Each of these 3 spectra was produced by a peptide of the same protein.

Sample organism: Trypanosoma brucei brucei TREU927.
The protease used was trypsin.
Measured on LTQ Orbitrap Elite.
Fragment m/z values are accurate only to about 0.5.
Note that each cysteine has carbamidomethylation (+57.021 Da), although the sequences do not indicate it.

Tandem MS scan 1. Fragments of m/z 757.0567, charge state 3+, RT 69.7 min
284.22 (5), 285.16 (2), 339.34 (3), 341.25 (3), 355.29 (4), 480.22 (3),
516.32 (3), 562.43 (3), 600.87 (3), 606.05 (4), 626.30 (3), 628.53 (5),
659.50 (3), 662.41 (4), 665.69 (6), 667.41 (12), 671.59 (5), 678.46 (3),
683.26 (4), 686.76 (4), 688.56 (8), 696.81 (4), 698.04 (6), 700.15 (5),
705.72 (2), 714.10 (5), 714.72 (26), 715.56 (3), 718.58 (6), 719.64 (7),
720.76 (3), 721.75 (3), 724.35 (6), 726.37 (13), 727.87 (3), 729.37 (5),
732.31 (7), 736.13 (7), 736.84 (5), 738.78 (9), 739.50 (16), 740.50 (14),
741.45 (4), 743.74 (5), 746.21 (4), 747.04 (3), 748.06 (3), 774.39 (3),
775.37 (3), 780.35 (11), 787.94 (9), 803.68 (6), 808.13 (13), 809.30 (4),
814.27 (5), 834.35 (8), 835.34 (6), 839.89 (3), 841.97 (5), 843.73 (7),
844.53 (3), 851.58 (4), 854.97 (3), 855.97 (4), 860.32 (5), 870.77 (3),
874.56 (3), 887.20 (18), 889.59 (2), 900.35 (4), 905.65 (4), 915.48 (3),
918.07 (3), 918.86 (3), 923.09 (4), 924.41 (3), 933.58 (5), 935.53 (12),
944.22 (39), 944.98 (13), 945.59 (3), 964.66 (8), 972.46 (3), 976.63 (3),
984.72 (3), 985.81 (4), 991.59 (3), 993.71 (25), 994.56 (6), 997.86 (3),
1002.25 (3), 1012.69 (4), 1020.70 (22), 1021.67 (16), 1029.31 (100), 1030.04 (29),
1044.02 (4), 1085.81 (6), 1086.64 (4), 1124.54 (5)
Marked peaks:
714.72 → y12++
808.13 → y13++
887.20 → y15++
944.22 → y16++
993.71 → y17++
1029.31 → y18++
284.22 → b3
834.35 → y14-H2O++
Candidates:
  VLAVNSAWVNLQTAWCTHAK: confident, 99%

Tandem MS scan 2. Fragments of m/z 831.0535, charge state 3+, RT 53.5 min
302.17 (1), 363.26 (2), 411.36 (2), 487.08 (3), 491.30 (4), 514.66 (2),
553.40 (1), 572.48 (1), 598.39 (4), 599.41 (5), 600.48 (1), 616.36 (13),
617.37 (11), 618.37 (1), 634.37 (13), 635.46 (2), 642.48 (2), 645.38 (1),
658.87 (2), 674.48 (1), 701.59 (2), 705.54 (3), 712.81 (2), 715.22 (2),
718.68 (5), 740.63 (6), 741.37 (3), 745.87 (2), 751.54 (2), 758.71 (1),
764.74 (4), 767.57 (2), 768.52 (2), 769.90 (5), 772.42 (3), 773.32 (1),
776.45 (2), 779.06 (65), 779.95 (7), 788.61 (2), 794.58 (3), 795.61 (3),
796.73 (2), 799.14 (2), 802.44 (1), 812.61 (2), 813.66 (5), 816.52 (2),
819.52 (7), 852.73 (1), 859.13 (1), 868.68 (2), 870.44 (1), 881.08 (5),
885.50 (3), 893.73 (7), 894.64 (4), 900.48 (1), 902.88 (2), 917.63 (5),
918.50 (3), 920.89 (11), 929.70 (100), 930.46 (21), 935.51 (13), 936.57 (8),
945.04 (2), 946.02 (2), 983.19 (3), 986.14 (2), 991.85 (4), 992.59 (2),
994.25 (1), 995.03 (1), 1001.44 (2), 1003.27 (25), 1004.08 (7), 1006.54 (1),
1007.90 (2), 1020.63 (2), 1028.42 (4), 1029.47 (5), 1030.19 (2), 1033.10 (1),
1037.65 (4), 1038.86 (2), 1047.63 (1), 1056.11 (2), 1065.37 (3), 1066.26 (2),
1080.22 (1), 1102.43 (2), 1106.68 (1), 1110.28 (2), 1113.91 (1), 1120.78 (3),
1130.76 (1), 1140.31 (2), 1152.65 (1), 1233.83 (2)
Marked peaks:
363.26 → y3
491.30 → y5
705.54 → y7
1028.42 → y9
779.06 → y14++
881.08 → y16++
929.70 → y17++
1003.27 → y18++
634.37 → b6
788.61 → b8
935.51 → b9
616.36 → b6-H2O
920.89 → y17-H2O++ or y17-NH3++
635.46 → b6 isotope
936.57 → b9 isotope
Candidates:
  VNTTAFPGFPSNTECYTLGASEK: confident, 99%

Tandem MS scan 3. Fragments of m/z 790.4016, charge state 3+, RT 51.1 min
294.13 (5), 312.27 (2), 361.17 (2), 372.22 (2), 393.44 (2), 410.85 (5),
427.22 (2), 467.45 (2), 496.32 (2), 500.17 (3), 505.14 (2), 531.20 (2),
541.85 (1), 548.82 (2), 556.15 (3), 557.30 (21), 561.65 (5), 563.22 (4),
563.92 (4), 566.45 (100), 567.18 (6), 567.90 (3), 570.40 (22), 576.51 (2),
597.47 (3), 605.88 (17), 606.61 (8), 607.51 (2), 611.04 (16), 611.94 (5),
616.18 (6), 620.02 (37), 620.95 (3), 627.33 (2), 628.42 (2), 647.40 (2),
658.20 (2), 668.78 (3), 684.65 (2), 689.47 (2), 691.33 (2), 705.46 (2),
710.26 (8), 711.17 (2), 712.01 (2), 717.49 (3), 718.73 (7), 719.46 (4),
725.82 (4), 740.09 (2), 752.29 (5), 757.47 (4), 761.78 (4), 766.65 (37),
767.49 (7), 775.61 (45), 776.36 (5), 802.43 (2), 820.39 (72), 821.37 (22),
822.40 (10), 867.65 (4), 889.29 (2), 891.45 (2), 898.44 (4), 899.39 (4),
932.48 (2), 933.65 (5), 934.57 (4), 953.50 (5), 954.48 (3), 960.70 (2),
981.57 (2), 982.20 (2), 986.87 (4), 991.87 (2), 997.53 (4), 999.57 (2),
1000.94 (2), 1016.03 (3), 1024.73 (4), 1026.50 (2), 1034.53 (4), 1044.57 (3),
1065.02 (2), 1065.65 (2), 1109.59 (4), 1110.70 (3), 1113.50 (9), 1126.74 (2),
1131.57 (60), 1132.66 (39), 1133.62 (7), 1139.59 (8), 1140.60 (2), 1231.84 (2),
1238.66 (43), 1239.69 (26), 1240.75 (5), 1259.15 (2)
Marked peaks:
820.39 → y7
1034.53 → y9
1131.57 → y10
566.45 → y10++
689.47 → b6
953.50 → b8
1139.59 → b9
570.40 → b9++
1238.66 → b10
620.02 → b10++
775.61 → b13++
802.43 → y7-H2O
1113.50 → y10-H2O
557.30 → y10-H2O++
611.04 → b10-H2O++
766.65 → b13-H2O++
821.37 → y7 isotope
954.48 → b8 isotope
1132.66 → y10 isotope
1140.60 → b9 isotope
1239.69 → b10 isotope
Candidates:
  LQVNHPYTWVPTLPESCLSK: confident, 99%

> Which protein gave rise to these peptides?
RESC1/2 CYTH-like domain-containing protein (Tb07.22O10.680, Q57XL7).

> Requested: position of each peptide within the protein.
VNTTAFPGFPSNTECYTLGASEK (173-195), LQVNHPYTWVPTLPESCLSK (253-272), VLAVNSAWVNLQTAWCTHAK (315-334).

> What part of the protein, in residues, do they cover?
Of the 473 residues in the protein, the peptides cover 63, or 13%.